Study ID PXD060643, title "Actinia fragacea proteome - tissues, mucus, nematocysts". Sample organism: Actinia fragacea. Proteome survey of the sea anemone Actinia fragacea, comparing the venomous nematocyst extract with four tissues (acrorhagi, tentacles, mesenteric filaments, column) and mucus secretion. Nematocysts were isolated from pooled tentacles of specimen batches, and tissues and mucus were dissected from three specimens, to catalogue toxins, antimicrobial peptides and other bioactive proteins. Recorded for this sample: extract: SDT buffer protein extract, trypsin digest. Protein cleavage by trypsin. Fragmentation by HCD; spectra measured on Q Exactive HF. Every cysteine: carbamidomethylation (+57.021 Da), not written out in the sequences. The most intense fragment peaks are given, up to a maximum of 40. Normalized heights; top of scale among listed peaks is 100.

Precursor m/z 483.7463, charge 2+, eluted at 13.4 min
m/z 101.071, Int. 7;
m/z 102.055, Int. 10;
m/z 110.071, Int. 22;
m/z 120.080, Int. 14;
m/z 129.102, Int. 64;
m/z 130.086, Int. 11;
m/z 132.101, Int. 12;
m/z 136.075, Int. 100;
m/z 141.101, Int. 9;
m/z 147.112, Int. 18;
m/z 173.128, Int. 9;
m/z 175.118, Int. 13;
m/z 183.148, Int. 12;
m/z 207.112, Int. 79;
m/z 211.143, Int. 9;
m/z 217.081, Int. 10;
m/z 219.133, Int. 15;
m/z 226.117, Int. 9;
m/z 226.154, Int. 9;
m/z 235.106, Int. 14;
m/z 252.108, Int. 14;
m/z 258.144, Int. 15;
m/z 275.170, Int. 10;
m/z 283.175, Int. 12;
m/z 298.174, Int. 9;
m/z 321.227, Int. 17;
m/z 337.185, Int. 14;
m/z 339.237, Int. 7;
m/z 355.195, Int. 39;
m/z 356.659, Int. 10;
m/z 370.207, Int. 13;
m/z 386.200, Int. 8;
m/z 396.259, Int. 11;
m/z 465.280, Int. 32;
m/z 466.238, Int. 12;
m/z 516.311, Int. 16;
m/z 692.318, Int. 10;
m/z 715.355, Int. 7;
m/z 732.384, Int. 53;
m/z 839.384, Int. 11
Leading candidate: AYSELQQK
How sure: 0.98
Mods: none | Protein: Stress-70 protein, mitochondrial-like (LOC116296580, A0A6P8HYV7) | Location: 576-583 | Neutral mass: 965.478 Da | Specificity: one end was not made by the enzyme
Assignments: 101.071 = imm. Q, 102.055 = imm. E, 129.102 = y1-H2O, 130.086 = y1-NH3, 136.075 = imm. Y, 147.112 = y1, 207.112 = a2, 217.081 = SE internal, 235.106 = b2, 258.144 = y2-NH3, 275.170 = y2, 370.207 = LQQ internal, 386.200 = y3-NH3, 516.311 = y4, 692.318 = b6, 715.355 = y6-NH3, 732.384 = y6